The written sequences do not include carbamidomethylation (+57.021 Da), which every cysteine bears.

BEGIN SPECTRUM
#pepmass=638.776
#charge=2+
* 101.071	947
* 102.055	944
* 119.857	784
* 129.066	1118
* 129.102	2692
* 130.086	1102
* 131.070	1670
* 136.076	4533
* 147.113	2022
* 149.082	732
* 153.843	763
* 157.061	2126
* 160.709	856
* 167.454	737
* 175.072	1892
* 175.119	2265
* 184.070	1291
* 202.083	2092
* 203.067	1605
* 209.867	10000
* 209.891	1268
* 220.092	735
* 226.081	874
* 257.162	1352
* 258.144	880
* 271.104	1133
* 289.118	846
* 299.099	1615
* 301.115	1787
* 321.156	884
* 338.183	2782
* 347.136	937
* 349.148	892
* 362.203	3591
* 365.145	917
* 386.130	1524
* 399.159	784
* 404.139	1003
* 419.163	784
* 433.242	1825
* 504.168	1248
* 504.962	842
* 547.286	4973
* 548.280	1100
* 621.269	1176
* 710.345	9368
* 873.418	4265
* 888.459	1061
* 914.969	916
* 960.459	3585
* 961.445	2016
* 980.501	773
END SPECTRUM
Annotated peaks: 101.071 is immonium Q, 129.102 is y1-H2O, 130.086 is y1-NH3, 136.076 is immonium Y, 147.113 is y1, 175.072 is a2, 184.070 is int(SN-H2O), 202.083 is int(SN), 203.067 is b2, 257.162 is y2-H2O, 258.144 is y2-NH3, 289.118 is a3, 299.099 is b3-H2O, 347.136 is int(NSY-H2O), 349.148 is int(YNA), 362.203 is y3, 365.145 is int(NSY), 386.130 is b4-H2O, 404.139 is b4, 433.242 is y4, 547.286 is y5, 548.280 is y5 isotope, 710.345 is y6, 873.418 is y7, 960.459 is y8
Candidate: N[Deamidated]SNSYYNASQK - 55% or NSN[Deamidated]SYYNASQK - 45%
Same sequence; the site is what is uncertain.
Precursor neutral mass: 1275.537 Da

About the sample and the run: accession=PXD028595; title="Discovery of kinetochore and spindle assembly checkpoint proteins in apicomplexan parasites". The sample was prepared from Plasmodium berghei anka. The sample: strain: ANKA; extract: immunoprecipitation (on-bead digest). The instrument in this experiment was Q Exactive HF.